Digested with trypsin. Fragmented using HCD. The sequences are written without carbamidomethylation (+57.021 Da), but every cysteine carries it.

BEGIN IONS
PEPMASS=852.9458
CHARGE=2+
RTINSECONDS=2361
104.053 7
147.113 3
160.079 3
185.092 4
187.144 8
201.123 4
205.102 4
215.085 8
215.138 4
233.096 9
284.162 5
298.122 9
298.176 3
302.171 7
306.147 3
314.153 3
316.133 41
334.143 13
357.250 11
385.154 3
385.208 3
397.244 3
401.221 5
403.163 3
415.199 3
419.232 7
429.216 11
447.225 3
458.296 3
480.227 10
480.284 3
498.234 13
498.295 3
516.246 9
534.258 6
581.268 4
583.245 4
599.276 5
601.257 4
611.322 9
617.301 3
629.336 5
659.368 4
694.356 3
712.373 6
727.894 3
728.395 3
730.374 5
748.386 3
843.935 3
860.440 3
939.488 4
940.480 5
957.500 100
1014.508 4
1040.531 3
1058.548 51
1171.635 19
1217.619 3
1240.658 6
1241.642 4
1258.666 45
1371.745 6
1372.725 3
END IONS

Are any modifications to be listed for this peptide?
No modification to report.

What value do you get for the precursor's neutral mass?
The value is 1703.877 Da, the product of (m/z − 1.00728) and 2.

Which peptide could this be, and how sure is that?
MTTISLTPSNSNTPLK
Probability: 99%
Other candidates: none in contention

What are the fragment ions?
104.053 (M immonium); 147.113 (y1); 185.092 (internal PS); 187.144 (internal TI-CO); 201.123 (internal IS); 205.102 (a2); 215.085 (b2-H2O); 215.138 (internal TI); 233.096 (b2); 284.162 (internal TIS-H2O); 302.171 (internal TIS); 306.147 (a3); 316.133 (b3-H2O); 334.143 (b3); 357.250 (y3); 419.232 (a4); 429.216 (b4-H2O); 447.225 (b4); 458.296 (y4); 516.246 (b5-H2O); 534.258 (b5); 601.257 (internal PSNSNT); 629.336 (b6-H2O); 659.368 (y6); 727.894 (y14-H2O(2+)); 728.395 (y14-NH3(2+)); 730.374 (b7-H2O); 748.386 (b7); 843.935 (prec-H2O(2+)); 860.440 (y8); 939.488 (y9-H2O); 940.480 (y9-NH3); 957.500 (y9); 1040.531 (y10-H2O); 1058.548 (y10); 1171.635 (y11); 1240.658 (y12-H2O); 1241.642 (y12-NH3); 1258.666 (y12); 1371.745 (y13)

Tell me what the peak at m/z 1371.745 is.
The peak at m/z 1371.745 is y13: the last 13 residues (ISLTPSNSNTPLK), charge 1+.